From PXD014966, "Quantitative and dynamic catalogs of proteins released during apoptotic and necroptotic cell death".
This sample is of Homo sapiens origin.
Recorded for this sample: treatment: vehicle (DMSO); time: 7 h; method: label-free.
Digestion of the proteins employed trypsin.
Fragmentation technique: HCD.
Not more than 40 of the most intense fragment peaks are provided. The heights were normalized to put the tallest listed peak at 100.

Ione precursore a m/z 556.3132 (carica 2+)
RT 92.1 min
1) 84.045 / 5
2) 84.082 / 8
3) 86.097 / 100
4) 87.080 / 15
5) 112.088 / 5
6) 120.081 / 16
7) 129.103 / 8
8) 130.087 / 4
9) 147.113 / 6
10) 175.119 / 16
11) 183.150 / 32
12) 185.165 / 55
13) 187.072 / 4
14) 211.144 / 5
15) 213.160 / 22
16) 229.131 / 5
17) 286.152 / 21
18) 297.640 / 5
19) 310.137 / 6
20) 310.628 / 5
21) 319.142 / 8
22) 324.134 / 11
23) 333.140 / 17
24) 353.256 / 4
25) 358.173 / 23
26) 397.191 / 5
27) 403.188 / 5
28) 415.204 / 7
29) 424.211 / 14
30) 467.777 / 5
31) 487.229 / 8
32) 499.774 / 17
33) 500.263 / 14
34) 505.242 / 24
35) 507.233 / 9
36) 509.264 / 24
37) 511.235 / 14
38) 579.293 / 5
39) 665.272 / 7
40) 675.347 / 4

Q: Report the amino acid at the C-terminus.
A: Lysine, symbol K.

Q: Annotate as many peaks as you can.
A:
84.08,K-NH3 immonium
86.10,L/I immonium
120.08,F immonium
129.10,y1-H2O
130.09,y1-NH3
147.11,y1
183.15,a2
211.14,b2
358.17,b3
467.78,y8-CH4SO++
499.77,y8++

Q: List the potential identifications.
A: IPM(+15.99)LFLFSK
Reliability: 0.95